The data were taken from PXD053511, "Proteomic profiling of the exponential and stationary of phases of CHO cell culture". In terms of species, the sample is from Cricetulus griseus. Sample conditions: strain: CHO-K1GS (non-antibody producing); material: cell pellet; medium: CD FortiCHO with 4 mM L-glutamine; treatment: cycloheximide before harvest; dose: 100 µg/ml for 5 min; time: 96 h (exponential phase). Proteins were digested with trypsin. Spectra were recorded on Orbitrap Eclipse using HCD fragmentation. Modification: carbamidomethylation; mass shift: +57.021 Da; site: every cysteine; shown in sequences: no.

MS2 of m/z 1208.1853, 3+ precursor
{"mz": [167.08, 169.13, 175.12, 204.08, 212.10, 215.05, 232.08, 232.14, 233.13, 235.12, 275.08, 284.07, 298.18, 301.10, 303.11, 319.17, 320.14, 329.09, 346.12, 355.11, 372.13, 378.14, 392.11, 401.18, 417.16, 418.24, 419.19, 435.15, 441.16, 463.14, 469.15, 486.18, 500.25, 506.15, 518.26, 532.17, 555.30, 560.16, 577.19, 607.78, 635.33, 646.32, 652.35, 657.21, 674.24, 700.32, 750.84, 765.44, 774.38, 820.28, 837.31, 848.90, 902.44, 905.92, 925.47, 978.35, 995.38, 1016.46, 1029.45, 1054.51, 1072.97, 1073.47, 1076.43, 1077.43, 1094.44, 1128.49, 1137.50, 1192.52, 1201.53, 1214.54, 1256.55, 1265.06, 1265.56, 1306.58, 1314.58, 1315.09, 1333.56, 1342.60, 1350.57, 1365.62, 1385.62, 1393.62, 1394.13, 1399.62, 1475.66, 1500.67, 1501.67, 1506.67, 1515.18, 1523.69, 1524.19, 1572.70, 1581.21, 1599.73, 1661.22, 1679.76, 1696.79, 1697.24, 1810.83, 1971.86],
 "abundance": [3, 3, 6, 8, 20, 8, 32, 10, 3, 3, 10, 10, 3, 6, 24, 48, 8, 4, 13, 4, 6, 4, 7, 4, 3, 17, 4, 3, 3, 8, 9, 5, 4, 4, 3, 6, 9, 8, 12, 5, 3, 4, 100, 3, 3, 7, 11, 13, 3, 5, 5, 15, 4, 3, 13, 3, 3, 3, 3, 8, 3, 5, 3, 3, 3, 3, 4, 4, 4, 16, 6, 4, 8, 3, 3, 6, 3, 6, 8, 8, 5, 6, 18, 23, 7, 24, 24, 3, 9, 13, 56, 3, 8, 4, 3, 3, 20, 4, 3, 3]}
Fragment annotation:
y1	175.12
y2	232.14
y3	319.17
y4	418.24
y5	555.30
y6	652.35
y7	765.44
y8	925.47
y9	1054.51
y10	1214.54
y10(2+)	607.78
y11	1342.60
y12	1399.62
y12(2+)	700.32
y13	1500.67
y13(2+)	750.84
y14	1599.73
y15	1696.79
y15(2+)	848.90
y16	1810.83
y16(2+)	905.92
y18(2+)	1029.45
y19(2+)	1072.97
y22(2+)	1265.06
y23(2+)	1314.58
y25(2+)	1393.62
y27(2+)	1523.69
b2	232.08
b3	303.11
b4	463.14
b5	577.19
b6	674.24
b7	837.31
b9	995.38
b10	1094.44
y6-17	635.33
y15-17	1679.76
y20-17(2+)	1128.49
y21-17(2+)	1192.52
y22-17(2+)	1256.55
y27-17(2+)	1515.18
b5-17	560.16
b6-17	657.21
b7-17	820.28
b9-17	978.35
b10-18	1076.43
a2	204.08
a4	435.15
internal-NP	212.10
internal-PH	235.12
internal-CN	275.08
internal-PVT	298.18
internal-ACN	346.12
internal-CNP	372.13
internal-CAC	392.11
internal-PYGT	419.19
internal-CACN	506.15
internal-PYGTV	518.26
internal-PYGTVQ	646.32
y19(2+) 13C	1073.47
b10-18 13C	1077.43
y22(2+) 13C	1265.56
y23(2+) 13C	1315.09
y25(2+) 13C	1394.13
y13 13C	1501.67
Sequence: ACACNPYGTVQQQSSCNPVTGQCECLPHVSGR, probability 99%
Intensity explained: 76%; Bonds covered: 26 of 31; Precursor neutral mass: 3621.534 Da; Order not fixed by the main ion series: A1-C2, G8-T9, S15-C16